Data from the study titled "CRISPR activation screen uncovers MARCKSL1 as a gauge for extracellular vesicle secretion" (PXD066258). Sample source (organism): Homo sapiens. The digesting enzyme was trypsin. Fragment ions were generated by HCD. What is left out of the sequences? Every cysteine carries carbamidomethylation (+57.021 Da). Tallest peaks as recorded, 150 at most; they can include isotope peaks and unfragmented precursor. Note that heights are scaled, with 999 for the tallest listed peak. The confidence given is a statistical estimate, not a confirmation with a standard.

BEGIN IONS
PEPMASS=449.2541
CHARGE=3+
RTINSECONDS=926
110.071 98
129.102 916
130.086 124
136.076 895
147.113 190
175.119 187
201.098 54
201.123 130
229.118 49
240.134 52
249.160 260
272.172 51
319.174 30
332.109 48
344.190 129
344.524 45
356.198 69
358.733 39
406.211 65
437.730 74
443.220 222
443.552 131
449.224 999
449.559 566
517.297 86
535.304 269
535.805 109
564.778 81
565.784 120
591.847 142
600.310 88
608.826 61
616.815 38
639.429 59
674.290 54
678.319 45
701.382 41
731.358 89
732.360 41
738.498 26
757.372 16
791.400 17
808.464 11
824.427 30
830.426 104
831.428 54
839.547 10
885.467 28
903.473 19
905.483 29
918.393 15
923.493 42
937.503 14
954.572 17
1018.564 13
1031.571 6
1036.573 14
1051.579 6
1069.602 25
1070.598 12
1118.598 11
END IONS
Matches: {"YIDDTVKHKVK": "99%"}
Precursor mass error: +0.2 ppm
Cleavages seen: 7 of 10
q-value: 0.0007
Source protein: PHD finger protein 3 (PHF3, Q92576)
Residues: 818-828
Species: Homo sapiens
Observed mass: 1344.740 Da
Order not shown by the fragments: K7-V10
Peaks accounted for: 110.071 [immonium H] | 129.102 [y1-18] | 130.086 [y1-17] | 136.076 [immonium Y] | 147.113 [y1] | 249.160 [a2] | 332.109 [internal DDT] | 535.304 [y9(2+)] | 535.805 [y9(2+) iso1] | 591.847 [y10(2+)] | 639.429 [y5] | 738.498 [y6] | 839.547 [y7] | 954.572 [y8] | 1069.602 [y9] | 1070.598 [y9 iso1]